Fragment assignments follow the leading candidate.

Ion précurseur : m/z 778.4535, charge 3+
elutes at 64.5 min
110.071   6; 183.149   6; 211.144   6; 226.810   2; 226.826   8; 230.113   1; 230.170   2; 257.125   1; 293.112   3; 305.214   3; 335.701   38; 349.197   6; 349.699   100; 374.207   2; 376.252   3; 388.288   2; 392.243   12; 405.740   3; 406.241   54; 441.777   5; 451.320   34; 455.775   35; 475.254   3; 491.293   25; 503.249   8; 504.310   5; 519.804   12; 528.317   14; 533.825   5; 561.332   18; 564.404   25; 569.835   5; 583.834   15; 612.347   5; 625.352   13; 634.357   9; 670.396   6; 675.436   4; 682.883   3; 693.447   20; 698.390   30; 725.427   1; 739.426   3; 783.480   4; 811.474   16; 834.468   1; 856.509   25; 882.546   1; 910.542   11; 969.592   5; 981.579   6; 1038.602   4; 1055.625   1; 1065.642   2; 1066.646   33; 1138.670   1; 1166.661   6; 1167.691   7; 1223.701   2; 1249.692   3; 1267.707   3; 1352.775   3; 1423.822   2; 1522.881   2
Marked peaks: 451.32: y1 | 564.40: y2 | 693.45: y3 | 856.51: y4 | 969.59: y5 | 1066.65: y6 | 533.83: y6++ | 1167.69: y7 | 1352.78: y9 | 1423.82: y10 | 1522.88: y11 | 376.25: b1 | 504.31: b2 | 561.33: b3 | 698.39: b4 | 349.70: b4++ | 811.47: b5 | 406.24: b5++ | 910.54: b6 | 455.78: b6++ | 981.58: b7 | 491.29: b7++ | 1038.60: b8 | 519.80: b8++ | 1166.66: b9 | 583.83: b9++ | 1267.71: b10 | 634.36: b10++ | 682.88: b11++ | 739.43: b12++ | 675.44: y3-H2O | 1249.69: b10-H2O | 625.35: b10-H2O++ | 670.40: a4 | 783.48: a5 | 882.55: a6 | 1138.67: a9 | 183.15: int PL-CO | 211.14: int PL | 230.11: int QT | 257.13: int AGQ | 293.11: int YE | 374.21: int PLY | 475.25: int TPLY | 503.25: int PLYE | 110.07: H immonium | 305.21: whole tag
Suggested sequence: (+304.21)-AQGHIVAGQTPLYEIK(+304.21)
Posterior probability: 99%
Elemental formula: C94[13C]14H175N23[15N]4O29
Monoisotopic mass: 2332.3400 Da
Precursor mass error: -0.6 ppm
Backbone bonds with an ion: 15 of 15
Observed mass: 2332.339 Da

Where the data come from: The digest was prepared with trypsin. MS instrument: Orbitrap Fusion Lumos.